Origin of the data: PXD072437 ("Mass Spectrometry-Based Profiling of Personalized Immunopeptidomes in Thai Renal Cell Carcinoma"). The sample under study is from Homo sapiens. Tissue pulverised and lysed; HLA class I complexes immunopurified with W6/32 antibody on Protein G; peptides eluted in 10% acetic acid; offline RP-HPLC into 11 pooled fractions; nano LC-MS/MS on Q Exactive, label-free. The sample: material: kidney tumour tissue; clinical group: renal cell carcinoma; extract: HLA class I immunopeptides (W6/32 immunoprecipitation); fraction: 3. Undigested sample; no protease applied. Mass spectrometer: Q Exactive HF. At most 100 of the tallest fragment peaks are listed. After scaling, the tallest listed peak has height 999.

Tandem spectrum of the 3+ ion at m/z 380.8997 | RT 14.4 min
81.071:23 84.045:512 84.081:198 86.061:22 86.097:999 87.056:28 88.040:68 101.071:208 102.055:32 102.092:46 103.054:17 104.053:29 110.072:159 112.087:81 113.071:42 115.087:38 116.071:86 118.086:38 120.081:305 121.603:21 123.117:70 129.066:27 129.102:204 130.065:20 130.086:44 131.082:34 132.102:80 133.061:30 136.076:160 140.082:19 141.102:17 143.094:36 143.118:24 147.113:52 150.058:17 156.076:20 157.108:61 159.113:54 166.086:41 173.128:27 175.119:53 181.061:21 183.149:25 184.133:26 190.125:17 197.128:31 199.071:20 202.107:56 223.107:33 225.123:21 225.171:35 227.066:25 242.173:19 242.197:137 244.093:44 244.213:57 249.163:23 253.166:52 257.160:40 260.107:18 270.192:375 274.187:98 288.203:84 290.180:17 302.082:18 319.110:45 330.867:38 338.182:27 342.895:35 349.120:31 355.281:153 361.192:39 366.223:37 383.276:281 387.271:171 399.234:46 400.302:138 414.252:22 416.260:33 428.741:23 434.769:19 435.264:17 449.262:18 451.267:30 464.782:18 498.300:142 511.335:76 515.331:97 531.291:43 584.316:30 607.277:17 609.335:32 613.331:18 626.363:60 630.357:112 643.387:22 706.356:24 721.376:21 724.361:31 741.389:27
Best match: RLLQDQLRV
Confidence: 0.99
Modified residues: none
Intensity explained: 52%
Species: Homo sapiens
Measured neutral mass: 1139.677 Da
Order taken from the database: R1-L2
Assignments:
y1	118.086
y2	274.187
y3	387.271
y4	515.331
y5	630.357
b2	270.192
b3	383.276
b4	511.335
b5	626.363
y2-NH3	257.160
y4-NH3	498.300
y5-NH3	613.331
y6-NH3	741.389
b2-NH3	253.166
b5-NH3	609.335
a2	242.197
a3	355.281
imm(Q-NH3)	84.045
imm(L/I)	86.097
imm(D)	88.040
imm(Q)	101.071
imm(R-NH3)	112.087